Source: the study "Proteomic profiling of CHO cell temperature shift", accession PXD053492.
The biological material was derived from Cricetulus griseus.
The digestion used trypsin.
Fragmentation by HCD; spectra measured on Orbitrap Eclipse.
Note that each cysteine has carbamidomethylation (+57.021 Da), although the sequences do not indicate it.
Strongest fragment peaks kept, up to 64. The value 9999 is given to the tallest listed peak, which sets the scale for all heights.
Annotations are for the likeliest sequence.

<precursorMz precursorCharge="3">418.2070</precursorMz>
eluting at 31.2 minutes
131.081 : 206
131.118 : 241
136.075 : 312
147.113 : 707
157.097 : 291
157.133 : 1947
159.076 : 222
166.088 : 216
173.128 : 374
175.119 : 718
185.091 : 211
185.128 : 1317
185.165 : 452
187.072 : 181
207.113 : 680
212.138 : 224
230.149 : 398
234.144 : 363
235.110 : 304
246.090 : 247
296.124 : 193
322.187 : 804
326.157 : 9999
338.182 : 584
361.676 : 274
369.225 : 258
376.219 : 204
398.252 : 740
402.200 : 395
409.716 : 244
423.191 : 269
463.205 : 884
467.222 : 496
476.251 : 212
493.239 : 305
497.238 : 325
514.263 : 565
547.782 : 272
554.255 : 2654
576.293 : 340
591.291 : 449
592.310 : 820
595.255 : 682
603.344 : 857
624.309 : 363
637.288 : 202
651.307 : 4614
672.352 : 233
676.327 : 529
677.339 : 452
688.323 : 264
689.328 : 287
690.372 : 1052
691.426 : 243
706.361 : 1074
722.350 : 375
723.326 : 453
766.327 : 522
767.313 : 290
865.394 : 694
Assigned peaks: 131.081 -> a2, 147.113 -> y1, 159.076 -> b2, 423.191 -> y3, 547.782 -> y9 2+, 591.291 -> y10 2+, 637.288 -> y5, 766.327 -> y6, 865.394 -> y7
Candidates, best first: {"ASTKVEVDM[+15.9949]EK": 0.90}
Formula: C51H89N13O21S; Matched intensity: 8%; Bonds covered: 7 of 10; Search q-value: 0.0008; Residues the ladder does not order: T3-K4, V7-D8, M9-E10